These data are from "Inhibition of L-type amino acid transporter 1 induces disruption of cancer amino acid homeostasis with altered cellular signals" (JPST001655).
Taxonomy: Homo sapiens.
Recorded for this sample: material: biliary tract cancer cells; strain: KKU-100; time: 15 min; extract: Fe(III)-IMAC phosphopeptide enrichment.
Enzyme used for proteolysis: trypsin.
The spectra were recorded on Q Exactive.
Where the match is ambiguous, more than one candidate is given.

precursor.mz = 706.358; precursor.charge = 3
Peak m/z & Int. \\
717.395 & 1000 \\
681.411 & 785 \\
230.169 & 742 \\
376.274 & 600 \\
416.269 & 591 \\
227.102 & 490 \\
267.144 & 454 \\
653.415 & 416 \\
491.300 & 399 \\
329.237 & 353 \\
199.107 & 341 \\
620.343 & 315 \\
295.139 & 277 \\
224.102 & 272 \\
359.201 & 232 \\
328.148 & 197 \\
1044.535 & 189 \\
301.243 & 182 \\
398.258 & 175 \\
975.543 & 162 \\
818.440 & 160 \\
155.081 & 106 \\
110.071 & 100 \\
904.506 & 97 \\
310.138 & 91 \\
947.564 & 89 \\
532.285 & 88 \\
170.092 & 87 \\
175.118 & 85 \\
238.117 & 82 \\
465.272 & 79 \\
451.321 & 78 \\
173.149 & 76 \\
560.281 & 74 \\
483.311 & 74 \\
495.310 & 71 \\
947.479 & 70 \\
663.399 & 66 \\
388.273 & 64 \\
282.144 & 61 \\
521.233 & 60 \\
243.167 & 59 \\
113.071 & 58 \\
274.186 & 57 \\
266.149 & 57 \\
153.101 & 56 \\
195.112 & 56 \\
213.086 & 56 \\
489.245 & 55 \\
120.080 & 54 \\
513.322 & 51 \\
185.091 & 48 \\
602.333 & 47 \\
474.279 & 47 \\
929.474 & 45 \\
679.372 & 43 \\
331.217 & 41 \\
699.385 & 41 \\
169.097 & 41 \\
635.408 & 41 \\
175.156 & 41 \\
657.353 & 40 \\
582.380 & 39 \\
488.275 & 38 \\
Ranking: {"(+229.16)-VSPPAPGS(+79.97)APETPEDK(+229.16)": "99%"}
Theoretical neutral mass: 2116.0495 Da | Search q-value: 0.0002 | Source protein: Unconventional myosin-IXb (MYO9B, Q13459) | Precursor neutral mass: 2116.052 Da
Peak assignments: 155.081: PG internal, 169.097: PA internal, 185.091: SP internal, 195.112: PP internal, 199.107: TP internal, 227.102: PE internal, 230.169: tag ion, 266.149: PPA internal, 282.144: SPP internal, 301.243: a(1)+, 310.138: PET-H2O internal, 328.148: PET internal, 329.237: b(1)+, 359.201: y(4)++, 376.274: y(1)+, 388.273: a(2)+, 398.258: b(2)-H2O+, 416.269: b(2)+, 491.300: y(2)+, 495.310: b(3)-H2O+, 513.322: b(3)+, 602.333: y(3)-H2O+, 620.343: y(3)+, 653.415: a(5)+, 663.399: b(5)-H2O+, 681.411: b(5)+, 699.385: y(4)-H2O+, 717.395: y(4)+, 818.440: y(5)+, 904.506: b(8)-H3PO4+, 929.474: y(6)-H2O+, 947.479: y(6)+, 975.543: b(9)-H3PO4+, 1044.535: y(7)+